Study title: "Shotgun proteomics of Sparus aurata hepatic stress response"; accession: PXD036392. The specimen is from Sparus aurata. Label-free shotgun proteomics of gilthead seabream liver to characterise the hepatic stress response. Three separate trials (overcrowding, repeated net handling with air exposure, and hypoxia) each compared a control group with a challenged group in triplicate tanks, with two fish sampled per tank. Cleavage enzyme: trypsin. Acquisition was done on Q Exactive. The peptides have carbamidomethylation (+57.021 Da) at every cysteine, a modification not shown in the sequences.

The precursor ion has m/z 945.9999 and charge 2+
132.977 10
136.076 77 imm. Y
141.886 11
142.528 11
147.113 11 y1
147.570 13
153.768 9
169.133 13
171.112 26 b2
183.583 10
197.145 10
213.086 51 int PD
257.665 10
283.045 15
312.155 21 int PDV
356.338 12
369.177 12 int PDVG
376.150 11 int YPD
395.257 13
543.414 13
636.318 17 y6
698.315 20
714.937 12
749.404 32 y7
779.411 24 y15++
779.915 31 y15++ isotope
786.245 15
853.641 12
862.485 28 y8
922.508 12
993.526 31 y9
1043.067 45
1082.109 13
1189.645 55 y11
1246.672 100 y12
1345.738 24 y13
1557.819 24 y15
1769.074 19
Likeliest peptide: VAYPDVGPVMLLSESSVK
Conf.: near certain, 99%
Mass error: +2.3 ppm; Intensity explained: 66%; Bond coverage: 10 of 17; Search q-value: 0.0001; Species: Sparus aurata; Measured neutral mass: 1889.985 Da; Residues whose order the peaks leave open: V1-A2, P4-D5, P8-V9, S13-V17